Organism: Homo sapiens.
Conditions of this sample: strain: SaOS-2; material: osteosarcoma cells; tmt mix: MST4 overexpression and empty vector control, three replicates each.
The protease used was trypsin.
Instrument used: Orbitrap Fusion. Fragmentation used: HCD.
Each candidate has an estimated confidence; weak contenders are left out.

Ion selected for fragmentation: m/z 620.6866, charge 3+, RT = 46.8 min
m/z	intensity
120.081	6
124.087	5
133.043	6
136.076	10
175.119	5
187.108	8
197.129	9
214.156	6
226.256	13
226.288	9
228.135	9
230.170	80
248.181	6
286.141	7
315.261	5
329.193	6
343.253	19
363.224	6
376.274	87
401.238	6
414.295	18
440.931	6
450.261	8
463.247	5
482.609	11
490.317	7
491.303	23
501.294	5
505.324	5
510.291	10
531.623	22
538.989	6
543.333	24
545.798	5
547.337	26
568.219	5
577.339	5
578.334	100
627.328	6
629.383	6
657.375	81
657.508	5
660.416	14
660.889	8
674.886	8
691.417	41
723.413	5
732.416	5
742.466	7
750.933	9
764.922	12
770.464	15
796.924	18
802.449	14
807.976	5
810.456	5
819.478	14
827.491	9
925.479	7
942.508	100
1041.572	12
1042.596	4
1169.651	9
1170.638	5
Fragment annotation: internal-NL 228.135 | intact tag 230.170 | internal-LGD 286.141 | a1 315.261 | b1 343.253 | y1 376.274 | y5-H2O++ 401.238 | b2 414.295 | y2 491.303 | b3 543.333 | y8++ 545.798 | y3 578.334 | a4 629.383 | b4 657.375 | y4 691.417 | a5 742.466 | b5 770.464 | y5-NH3 802.449 | b6-NH3 810.456 | y5 819.478 | b6 827.491 | b7-NH3 925.479 | b7 942.508 | b8 1041.572
Peptide: [TMT6plex]-IAENLGDVQISDK[TMT6plex]
Assignment confidence: firm
Lower-ranked matches: none found
Share of listed intensity explained: 68%
Backbone bonds with an ion: 12 of 12
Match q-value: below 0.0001
Protein match: Mitochondrial disaggregase (CLPB, Q9H078)
Neutral mass: 1859.038 Da